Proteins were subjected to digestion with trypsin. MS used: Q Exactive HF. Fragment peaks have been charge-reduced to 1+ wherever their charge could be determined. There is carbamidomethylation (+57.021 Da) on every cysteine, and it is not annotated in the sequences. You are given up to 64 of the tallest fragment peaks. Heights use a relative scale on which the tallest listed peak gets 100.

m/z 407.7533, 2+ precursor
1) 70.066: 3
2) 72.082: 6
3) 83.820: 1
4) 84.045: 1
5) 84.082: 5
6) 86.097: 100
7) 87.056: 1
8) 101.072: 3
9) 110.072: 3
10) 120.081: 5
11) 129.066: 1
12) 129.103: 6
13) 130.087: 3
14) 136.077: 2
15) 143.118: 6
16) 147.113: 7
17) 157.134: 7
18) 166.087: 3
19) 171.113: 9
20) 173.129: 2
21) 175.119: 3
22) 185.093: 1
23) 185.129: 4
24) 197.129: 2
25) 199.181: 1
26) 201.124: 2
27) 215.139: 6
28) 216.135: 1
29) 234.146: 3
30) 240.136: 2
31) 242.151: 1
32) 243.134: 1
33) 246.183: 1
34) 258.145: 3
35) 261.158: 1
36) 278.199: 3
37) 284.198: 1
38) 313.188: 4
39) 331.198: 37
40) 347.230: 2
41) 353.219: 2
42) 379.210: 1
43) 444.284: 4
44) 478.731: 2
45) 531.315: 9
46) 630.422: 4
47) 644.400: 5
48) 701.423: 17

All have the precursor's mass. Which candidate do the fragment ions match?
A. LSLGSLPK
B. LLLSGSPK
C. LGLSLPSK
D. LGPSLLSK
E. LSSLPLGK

Result: C, LGLSLPSK.

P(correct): 0.99
Annotated peaks:
70.066 P immonium
84.082 K-NH3 immonium
86.097 L/I immonium
129.103 y1-H2O
130.087 y1-NH3
143.118 a2
147.113 y1
171.113 b2
173.129 internal LS-CO
185.093 internal PS
201.124 internal LS
216.135 y2-H2O
234.146 y2
240.136 internal GLS-H2O
258.145 internal GLS
284.198 b3
313.188 y3-H2O
331.198 y3
353.219 b4-H2O
444.284 y4
531.315 y5
644.400 y6
701.423 y7